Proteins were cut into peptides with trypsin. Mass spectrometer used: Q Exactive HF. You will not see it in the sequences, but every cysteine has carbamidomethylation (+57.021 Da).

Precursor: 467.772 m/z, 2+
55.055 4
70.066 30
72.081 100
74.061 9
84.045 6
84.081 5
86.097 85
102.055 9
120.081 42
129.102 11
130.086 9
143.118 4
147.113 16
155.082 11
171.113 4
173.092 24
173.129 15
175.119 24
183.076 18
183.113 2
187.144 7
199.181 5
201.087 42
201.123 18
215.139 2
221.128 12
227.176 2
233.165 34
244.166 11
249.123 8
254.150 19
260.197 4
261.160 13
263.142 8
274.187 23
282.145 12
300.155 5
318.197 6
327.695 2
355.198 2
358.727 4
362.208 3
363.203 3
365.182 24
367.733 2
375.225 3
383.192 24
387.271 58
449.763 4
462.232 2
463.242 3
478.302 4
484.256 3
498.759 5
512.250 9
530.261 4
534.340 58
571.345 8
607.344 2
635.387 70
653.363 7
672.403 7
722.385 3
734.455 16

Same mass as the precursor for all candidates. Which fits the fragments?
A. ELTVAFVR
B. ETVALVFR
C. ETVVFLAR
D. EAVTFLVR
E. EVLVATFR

EAVTFLVR, option D. The b and y ions that match come to 2 for A, 2 for B, 1 for C, 10 for D and 1 for E.

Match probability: 0.99
Identified fragments: 72.081 -> imm(V); 86.097 -> imm(L/I); 635.387 -> y5; 534.340 -> y4; 387.271 -> y3; 201.087 -> b2; 120.081 -> imm(F); 233.165 -> int FL-CO; 383.192 -> b4-H2O; 173.092 -> a2; 175.119 -> y1; 274.187 -> y2; 201.123 -> int VT; 183.076 -> b2-H2O; 734.455 -> y6; 173.129 -> int VT-CO; 261.160 -> int FL; 282.145 -> b3-H2O; 221.128 -> int TF-CO; 102.055 -> a1; 74.061 -> imm(T); 249.123 -> int TF; 318.197 -> y5²⁺; 84.045 -> imm(E-H2O); 300.155 -> b3; 171.113 -> int AV; 358.727 -> y6-H2O²⁺; 143.118 -> int AV-CO; 530.261 -> b5-H2O; 362.208 -> int TFL; 183.113 -> int VT-H2O; 367.733 -> y6²⁺